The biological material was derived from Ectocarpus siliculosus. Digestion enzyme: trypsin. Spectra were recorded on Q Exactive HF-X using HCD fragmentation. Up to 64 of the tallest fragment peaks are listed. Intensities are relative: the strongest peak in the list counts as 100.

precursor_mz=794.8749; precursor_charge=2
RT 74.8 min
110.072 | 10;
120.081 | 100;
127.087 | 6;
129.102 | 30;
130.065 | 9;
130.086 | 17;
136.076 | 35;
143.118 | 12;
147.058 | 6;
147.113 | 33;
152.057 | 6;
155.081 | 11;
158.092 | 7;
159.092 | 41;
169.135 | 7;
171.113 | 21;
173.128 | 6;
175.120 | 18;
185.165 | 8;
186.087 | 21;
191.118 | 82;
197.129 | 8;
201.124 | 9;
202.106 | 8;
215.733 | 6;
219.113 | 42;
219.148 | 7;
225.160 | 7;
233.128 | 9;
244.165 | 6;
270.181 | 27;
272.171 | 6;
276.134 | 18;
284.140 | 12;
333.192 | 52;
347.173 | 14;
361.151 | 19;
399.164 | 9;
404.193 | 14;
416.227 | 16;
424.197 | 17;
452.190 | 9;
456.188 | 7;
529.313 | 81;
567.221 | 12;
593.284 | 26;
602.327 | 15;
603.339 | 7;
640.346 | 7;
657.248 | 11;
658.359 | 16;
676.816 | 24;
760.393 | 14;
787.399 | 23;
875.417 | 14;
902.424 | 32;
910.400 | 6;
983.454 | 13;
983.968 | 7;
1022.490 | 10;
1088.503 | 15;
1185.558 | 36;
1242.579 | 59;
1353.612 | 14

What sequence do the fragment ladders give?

Precursor (2+) at m/z 794.8749: neutral mass 1587.735 Da.

y series, read from the C-terminus, starting from water plus a proton (19.018):
y1 147.113: +128.095 = K
y2 333.192: +186.079 = W
y4 529.313: +196.121 = maybe P + V; order not shown
y5 658.359: +129.046 = E
y6 787.399: +129.040 = E
y7 902.424: +115.025 = D
y8 1088.503: +186.079 = W
y9 1185.558: +97.055 = P
y10 1242.579: +57.021 = G
Intact peptide (MH+) less the final y ion: 346.16 = a gap of unknown composition

From the N-terminus, the b series, with one proton (1.007) as its origin:
b2 219.113: +218.106 = maybe A + F; order not shown
b3 347.173: +128.060 = Q
b4 404.193: +57.020 = G

Together the steps give <gap 218.106>QGPWDEE<gap 196.121>WK, with each open stretch written as its mass.

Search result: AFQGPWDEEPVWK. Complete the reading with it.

AF weighs 218.106, for the gap of 218.106.
PV weighs 196.121, for the gap of 196.121.
Total: 1587.736 Da calculated, 1587.735 Da from the precursor.

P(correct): 0.99
Peak annotations: 120.081 is immonium F | 127.087 is internal GP-CO | 129.102 is y1-H2O | 130.086 is y1-NH3 | 147.113 is y1 | 155.081 is internal GP | 158.092 is internal QG-CO | 159.092 is immonium W | 169.135 is internal PV-CO | 186.087 is internal QG | 191.118 is a2 | 197.129 is internal PV | 219.113 is b2 | 276.134 is internal FQ | 284.140 is internal PW | 333.192 is y2 | 347.173 is b3 | 399.164 is internal PWD | 404.193 is b4 | 456.188 is internal GPWD | 529.313 is y4 | 593.284 is y9 2+ | 640.346 is y5-H2O | 657.248 is internal PWDEE | 658.359 is y5 | 676.816 is y11-H2O 2+ | 787.399 is y6 | 902.424 is y7 | 1088.503 is y8 | 1185.558 is y9 | 1242.579 is y10 | 1353.612 is y11-NH3